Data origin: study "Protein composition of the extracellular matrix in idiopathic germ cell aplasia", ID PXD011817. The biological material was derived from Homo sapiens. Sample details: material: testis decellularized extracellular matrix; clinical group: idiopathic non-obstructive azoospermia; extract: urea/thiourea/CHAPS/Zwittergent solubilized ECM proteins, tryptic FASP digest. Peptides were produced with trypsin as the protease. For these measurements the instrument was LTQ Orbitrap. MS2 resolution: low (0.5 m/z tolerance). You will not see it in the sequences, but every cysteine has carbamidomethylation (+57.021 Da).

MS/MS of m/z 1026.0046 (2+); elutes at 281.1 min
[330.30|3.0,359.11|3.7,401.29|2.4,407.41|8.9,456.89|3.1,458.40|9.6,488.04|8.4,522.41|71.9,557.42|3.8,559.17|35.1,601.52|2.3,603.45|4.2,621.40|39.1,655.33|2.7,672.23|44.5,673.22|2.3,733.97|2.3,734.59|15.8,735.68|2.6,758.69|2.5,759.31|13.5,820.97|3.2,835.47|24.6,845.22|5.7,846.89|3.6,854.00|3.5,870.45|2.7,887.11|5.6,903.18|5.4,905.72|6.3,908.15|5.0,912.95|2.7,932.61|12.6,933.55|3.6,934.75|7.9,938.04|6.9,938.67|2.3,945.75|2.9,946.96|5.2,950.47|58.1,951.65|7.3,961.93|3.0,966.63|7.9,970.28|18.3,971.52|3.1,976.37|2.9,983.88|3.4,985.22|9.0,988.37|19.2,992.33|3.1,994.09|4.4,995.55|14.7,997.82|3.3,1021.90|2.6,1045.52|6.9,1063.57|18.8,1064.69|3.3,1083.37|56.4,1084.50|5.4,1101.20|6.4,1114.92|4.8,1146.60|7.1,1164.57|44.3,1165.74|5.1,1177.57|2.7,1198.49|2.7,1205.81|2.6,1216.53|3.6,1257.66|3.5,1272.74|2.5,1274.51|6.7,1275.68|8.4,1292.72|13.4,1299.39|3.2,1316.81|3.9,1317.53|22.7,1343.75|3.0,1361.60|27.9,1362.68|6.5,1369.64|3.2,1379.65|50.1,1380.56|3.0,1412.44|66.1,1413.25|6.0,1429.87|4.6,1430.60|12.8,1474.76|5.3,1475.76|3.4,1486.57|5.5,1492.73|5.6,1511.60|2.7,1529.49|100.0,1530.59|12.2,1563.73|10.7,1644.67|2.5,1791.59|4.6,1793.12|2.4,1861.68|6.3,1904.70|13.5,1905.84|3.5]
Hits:
1) [Carbamyl]-DAEEAISQTIDTIVDM[Oxidation]IK, 90%
Modifications: carbamylation on the N-terminus and oxidation on M16; Molecular formula: C85H143N21O35S; Monoisotopic mass: 2049.9776 Da; Error: +8.3 ppm; Bonds covered: 15 of 17; Species: Homo sapiens; Precursor neutral mass: 2049.995 Da; Order not fixed by the main ion series: A2-E3, M16-I17
Ion assignments: 359.11 b3, 488.04 b4, 522.41 y4, 559.17 b5, 621.40 y5, 672.23 b6, 673.22 b6 13C, 759.31 b7, 835.47 y7, 846.89 y15^2, 870.45 b8-NH3, 946.96 y17^2, 950.47 y8, 951.65 y8 13C, 970.28 b9-H2O, 988.37 b9, 1045.52 y9-H2O, 1063.57 y9, 1064.69 y9 13C, 1083.37 b10-H2O, 1146.60 y10-H2O, 1164.57 y10, 1165.74 y10 13C, 1198.49 b11-H2O, 1216.53 b11, 1275.68 y11-NH3, 1292.72 y11, 1317.53 b12, 1361.60 y12-H2O, 1379.65 y12, 1380.56 y12 13C, 1430.60 b13, 1474.76 y13-H2O, 1492.73 y13, 1511.60 b14-H2O, 1563.73 y14, 1644.67 b15, 1904.70 b17, 1905.84 b17 13C